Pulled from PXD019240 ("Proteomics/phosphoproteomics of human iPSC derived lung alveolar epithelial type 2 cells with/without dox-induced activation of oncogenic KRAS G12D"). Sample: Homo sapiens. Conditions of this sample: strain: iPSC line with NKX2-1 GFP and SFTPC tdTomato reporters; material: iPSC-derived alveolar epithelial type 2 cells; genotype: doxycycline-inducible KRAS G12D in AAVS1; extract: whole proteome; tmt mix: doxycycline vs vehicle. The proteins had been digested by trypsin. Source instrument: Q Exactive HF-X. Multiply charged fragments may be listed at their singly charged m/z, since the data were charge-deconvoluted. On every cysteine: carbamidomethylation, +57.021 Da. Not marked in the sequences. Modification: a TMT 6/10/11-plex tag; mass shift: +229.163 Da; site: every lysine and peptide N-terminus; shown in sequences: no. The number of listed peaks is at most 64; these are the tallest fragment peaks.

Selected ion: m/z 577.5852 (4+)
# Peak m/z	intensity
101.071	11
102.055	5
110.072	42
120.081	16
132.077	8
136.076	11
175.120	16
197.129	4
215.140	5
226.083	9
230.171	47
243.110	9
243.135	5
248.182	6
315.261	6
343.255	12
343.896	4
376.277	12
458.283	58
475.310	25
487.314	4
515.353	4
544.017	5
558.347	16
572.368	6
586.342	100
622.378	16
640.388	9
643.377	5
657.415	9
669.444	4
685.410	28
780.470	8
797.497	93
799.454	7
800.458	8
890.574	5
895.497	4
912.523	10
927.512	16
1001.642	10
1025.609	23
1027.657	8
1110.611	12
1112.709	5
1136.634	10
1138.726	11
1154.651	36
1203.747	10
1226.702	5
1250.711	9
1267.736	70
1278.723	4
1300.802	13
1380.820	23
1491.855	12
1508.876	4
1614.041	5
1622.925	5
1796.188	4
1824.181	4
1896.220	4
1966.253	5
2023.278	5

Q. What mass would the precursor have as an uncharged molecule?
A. The value is 2306.312 Da, the product of (m/z − 1.00728) and 4.

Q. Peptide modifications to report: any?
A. No.

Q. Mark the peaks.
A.
175.120 y1 +R
797.497 y4 +HQK
912.523 y5 +D
1025.609 y6 +L
1154.651 y7 +E
1267.736 y8 +L
1380.820 y9 +L
1508.876 y10 +Q
1622.925 y11 +N
343.255 b1 +I
458.283 b2 +D
586.342 b3 +Q
685.410 b4 +V
799.454 b5 +N
927.512 b6 +Q
515.353 y2-NH3
780.470 y4-NH3
895.497 y5-NH3
1250.711 y8-NH3
1491.855 y10-NH3
315.261 a1
558.347 a3
657.415 a4
215.140 LE-CO internal
243.110 NQ internal
243.135 LE internal
101.071 Q immonium
102.055 E immonium
110.072 H immonium
230.171 whole tag

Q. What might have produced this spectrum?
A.
1. IDQVNQLLELDHQKR [very high]

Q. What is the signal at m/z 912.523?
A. Peak at m/z 912.523, assigned y5: the last 5 residues (DHQKR), charge 1+.